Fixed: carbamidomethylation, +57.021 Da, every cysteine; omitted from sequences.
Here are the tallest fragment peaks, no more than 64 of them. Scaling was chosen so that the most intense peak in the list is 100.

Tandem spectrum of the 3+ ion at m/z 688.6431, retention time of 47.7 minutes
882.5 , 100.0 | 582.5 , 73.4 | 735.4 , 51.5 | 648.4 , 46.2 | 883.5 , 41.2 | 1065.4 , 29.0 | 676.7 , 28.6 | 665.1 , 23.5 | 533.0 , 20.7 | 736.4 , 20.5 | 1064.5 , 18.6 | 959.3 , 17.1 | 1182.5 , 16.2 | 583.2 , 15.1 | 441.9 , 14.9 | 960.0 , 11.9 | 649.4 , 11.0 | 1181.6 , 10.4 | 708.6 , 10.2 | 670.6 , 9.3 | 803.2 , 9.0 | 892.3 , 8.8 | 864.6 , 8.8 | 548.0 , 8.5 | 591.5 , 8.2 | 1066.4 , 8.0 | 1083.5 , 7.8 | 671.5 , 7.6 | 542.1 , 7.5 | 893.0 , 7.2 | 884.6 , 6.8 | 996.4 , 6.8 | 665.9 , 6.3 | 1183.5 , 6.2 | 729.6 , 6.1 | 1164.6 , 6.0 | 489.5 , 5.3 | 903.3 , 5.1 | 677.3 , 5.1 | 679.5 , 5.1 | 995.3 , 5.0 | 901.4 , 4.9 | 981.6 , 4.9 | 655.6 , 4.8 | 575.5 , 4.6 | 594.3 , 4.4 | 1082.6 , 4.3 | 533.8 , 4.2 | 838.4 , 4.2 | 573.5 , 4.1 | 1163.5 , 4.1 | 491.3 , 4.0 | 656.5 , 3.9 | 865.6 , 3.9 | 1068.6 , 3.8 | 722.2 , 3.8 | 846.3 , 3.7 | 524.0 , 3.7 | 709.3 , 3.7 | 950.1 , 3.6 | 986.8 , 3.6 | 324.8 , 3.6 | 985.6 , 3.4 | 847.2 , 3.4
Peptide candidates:
#1 FDSN(deam)EEDSASVFSPSFGLK (confidence 0.80)
Neutral mass: 2062.907 Da
Annotation: y6 at 648.4 | y7 at 735.4 | y8 at 882.5 | y8++ at 441.9 | y9 at 981.6 | y9++ at 491.3 | y10 at 1068.6 | y17++ at 901.4 | b5 at 594.3 | b7 at 838.4 | b9 at 996.4 | b10 at 1083.5 | b11 at 1182.5 | y8-H2O at 864.6 | b10-H2O at 1065.4 | y18++ or b18++ at 959.3 | y6 isotope at 649.4 | y7 isotope at 736.4 | y8-H2O isotope at 865.6 | y8 isotope at 883.5 | b10-H2O isotope at 1066.4 | b11 isotope at 1183.5

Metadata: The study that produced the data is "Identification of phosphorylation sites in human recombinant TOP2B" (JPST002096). Source organism: Homo sapiens. Sample conditions: strain: HEK293 (protein source); material: recombinant deubiquitinated TOP2B protein, gel band; treatment: ERK2 kinase; method: nano C18 LC-MS/MS, LTQ-Orbitrap Velos Pro, CID top-10. Cleaved with trypsin. Ions fragmented via CID. Fragment tolerance: 0.5 m/z.